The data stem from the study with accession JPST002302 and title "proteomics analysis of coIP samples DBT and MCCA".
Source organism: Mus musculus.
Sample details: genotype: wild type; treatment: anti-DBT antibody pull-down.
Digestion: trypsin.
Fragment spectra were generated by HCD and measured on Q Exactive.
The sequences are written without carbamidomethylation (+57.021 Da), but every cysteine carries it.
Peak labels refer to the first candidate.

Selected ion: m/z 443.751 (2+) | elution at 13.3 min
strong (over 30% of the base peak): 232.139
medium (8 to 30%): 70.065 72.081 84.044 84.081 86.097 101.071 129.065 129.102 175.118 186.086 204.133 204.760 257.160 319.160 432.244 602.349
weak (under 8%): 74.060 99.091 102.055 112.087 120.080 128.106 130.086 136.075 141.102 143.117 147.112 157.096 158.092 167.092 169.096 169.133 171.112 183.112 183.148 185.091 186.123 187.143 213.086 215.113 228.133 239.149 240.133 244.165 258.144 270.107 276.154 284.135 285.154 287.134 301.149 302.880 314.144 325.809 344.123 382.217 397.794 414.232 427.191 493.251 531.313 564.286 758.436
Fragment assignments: 147.11: y1 +K, 204.13: y2 +G, 319.16: y3 +D, 432.24: y4 +L, 531.31: y5 +V, 602.35: y6 +A, 758.44: y8 +GV, 129.07: b2 +GA, 186.09: b3 +G, 285.15: b4 +V, 129.10: y1-H2O, 130.09: y1-NH3, 186.12: y2-H2O, 301.15: y3-H2O, 414.23: y4-H2O, 101.07: a2, 158.09: a3, 257.16: a4, 228.13: int AGV, 72.08: immonium V, 84.08: immonium K-NH3, 86.10: immonium L/I
Match: GAGVAVLDGK
Posterior probability: 99%
Modified residues: none
Formula: C38H67N11O13
Theoretical neutral mass: 885.4920 Da
Explained intensity: 42%
Cleavages seen: 8 of 9
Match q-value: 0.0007
Source protein: Influenza virus NS1A-binding protein homolog (Ivns1abp, Q920Q8)
Protein positions: 551-560
Observed mass: 885.487 Da